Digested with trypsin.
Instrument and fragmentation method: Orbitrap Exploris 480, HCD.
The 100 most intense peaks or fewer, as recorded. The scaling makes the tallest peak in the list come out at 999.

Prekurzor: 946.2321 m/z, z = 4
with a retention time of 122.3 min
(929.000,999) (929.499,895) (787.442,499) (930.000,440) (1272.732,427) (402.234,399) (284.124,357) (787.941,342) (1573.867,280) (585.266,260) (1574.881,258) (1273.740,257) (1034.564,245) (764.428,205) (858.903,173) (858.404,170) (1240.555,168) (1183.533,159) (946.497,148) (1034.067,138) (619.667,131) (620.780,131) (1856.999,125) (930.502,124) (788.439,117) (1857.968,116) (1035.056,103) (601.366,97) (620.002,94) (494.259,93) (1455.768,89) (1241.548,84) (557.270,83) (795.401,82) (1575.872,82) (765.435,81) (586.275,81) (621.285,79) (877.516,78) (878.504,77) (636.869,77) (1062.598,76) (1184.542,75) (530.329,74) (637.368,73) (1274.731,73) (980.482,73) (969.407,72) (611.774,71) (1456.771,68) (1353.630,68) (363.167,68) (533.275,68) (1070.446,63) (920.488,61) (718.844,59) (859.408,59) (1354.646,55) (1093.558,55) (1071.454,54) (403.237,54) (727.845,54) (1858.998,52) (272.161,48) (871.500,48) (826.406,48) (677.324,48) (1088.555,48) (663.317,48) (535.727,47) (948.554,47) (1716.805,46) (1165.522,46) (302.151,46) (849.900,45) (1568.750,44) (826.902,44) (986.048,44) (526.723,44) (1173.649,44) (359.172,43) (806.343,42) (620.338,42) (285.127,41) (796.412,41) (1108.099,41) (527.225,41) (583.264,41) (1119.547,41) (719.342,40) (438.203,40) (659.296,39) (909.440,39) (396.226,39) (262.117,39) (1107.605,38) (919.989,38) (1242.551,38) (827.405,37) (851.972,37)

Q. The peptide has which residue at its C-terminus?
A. K (lysine).

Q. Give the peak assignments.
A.
y4	402.23
y5 +K	530.33
y6 +A	601.37
y7 +Y	764.43
y8 +I	877.52
y9 +A	948.55
y10 +N	1062.60
y12 +PL	1272.73
y12^2	636.87
y15 +PGF	1573.87
y15^2	787.44
y16^2 +E	851.97
y18 +PG	1857.00
y18^2	929.00
y18^3	619.67
y20^2 +PI	1034.07
y21^2 +F	1107.61
b6	659.30
b7 +M[Oxidation]	806.34
b8 +Y	969.41
b9 +T	1070.45
b9^2	535.73
b10 +L	1183.53
b11 +G	1240.56
b11^2	620.78
b12 +I	1353.63
b12^2	677.32
b13^2 +T	727.85
b14 +N	1568.75
b15^2 +F	858.40
y18-H2O^2	919.99
y18-NH3^2	920.49
b9-H2O^2	526.72
b10-H2O	1165.52
b10-H2O^2	583.26
b11-H2O^2	611.77
b13-H2O^2	718.84
b15-NH3^2	849.90
NF internal	262.12
TLG internal	272.16
PGE internal	284.12
PGF internal	302.15
NFP internal	359.17
TNF internal	363.17
PLNA internal	396.23
PIPGE internal	494.26
PGEPGF internal	585.27
PGE internal 13C	285.13
y4 13C	403.24
b9-H2O^2 13C	527.23
PGEPGF internal 13C	586.28
y18^3 13C	620.00
y18^3 13C2	620.34
b11^2 13C	621.29
y12^2 13C	637.37
b13-H2O^2 13C	719.34
y7 13C	765.44
y15^2 13C	787.94
y15^2 13C2	788.44
b15^2 13C	858.90
b15^2 13C2	859.41
y18^2 13C	929.50
y18^2 13C2	930.00
y18^2 13C3	930.50
y20^2 13C	1034.56
y20^2 13C2	1035.06
b9 13C	1071.45
y21^2 13C	1108.10
b10 13C	1184.54
b11 13C	1241.55
b11 13C2	1242.55
y12 13C	1273.74
y15 13C	1574.88
y15 13C2	1575.87

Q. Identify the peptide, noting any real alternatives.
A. SQGEKEM[Oxidation]YTLGITNFPIPGEPGFPLNAIYAKPASK, probability 99%